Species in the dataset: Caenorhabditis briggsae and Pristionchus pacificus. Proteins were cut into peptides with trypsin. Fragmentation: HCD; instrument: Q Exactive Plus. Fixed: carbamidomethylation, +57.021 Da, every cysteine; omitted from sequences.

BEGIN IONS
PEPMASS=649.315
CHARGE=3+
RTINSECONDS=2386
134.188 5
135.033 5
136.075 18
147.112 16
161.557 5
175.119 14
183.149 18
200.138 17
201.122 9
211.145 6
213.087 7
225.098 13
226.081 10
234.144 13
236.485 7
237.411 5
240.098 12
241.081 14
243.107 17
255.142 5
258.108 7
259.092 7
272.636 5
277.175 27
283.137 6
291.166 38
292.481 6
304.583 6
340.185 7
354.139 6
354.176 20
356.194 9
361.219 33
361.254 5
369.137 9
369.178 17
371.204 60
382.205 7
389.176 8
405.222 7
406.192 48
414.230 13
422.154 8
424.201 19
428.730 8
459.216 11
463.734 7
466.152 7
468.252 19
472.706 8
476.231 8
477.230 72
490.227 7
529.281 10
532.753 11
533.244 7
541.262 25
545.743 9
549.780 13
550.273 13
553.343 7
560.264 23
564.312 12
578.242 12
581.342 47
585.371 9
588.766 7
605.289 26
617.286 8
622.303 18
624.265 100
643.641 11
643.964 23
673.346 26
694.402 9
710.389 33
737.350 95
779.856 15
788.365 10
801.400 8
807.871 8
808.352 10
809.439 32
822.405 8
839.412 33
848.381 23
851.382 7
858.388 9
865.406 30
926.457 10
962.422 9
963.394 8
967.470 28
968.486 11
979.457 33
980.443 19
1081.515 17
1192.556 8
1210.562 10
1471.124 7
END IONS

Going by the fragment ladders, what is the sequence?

For the precursor at m/z 649.315 in charge state 3+, the neutral mass is 1944.923 Da.

The y-ion series, read from the C-terminus, with a start of 19.018 (water plus a proton):
y1 147.112: +128.094 = K
y2 234.144: +87.032 = S
y3 291.166: +57.022 = G
y4 406.192: +115.026 = a gap consistent with D
y5 477.230: +71.038 = A
y6 624.265: +147.035 = M(+15.99)
y7 737.350: +113.085 = L/I
y8 865.406: +128.056 = Q
y9 979.457: +114.051 = N
From the final y ion to the whole peptide (MH+): 966.47 = an unread stretch

b ladder, read from the N-terminal end, beginning with a proton (1.007):
b2 200.138: +199.131 = a gap (could be A + K, in either order)
b4 371.204: +171.066 = a gap (could be G + N, in either order)
b5 468.252: +97.048 = P
b6 581.342: +113.090 = L/I
b7 710.389: +129.047 = E
b8 839.412: +129.023 = E
b9 967.470: +128.058 = Q
b10 1081.515: +114.045 = N

These steps get as far as [199.131][171.066]PLEEQNQLM(ox)A[115.026]GSK, leaving the gaps open. L is written for L/I.

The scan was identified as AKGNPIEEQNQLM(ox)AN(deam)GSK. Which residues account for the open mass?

199.131: AK, 199.132 by calculation
171.066: GN, 171.064 by calculation
115.026: N(deam), 115.027 by calculation
Peptide mass: 1944.921 Da (calculated).

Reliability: 99%
Labelled peaks:
| m/z | ion |
|---|---|
| 147.112 | y(1) |
| 234.144 | y(2) |
| 291.166 | y(3) |
| 406.192 | y(4) |
| 477.230 | y(5) |
| 624.265 | y(6) |
| 737.350 | y(7) |
| 369.178 | y(7)++ |
| 865.406 | y(8) |
| 979.457 | y(9) |
| 490.227 | y(9)++ |
| 788.365 | y(14)++ |
| 200.138 | b(2) |
| 371.204 | b(4) |
| 468.252 | b(5) |
| 581.342 | b(6) |
| 710.389 | b(7) |
| 839.412 | b(8) |
| 967.470 | b(9) |
| 1081.515 | b(10) |
| 541.262 | b(10)++ |
| 605.289 | b(11)++ |
| 459.216 | y(5)-H2O |
| 560.264 | y(6)-CH4SO |
| 673.346 | y(7)-CH4SO |
| 848.381 | y(8)-NH3 |
| 424.201 | y(8)-H2O++ |
| 962.422 | y(9)-NH3 |
| 545.743 | y(10)-NH3++ |
| 779.856 | y(14)-NH3++ |
| 354.176 | b(4)-NH3 |
| 564.312 | b(6)-NH3 |
| 822.405 | b(8)-NH3 |
| 532.753 | b(10)-NH3++ |
| 1192.556 | b(11)-NH3 |
| 553.343 | a(6) |
| 643.641 | precursor-NH3+++ |
| 183.149 | internal PI-CO |
| 211.145 | internal PI |
| 240.098 | internal EQ-H2O |
| 241.081 | internal EE-H2O |
| 243.107 | internal QN |
| 258.108 | internal EQ |
| 259.092 | internal EE |
| 340.185 | internal PIE |
| 356.194 | internal NQL |
| 382.205 | internal GNPI |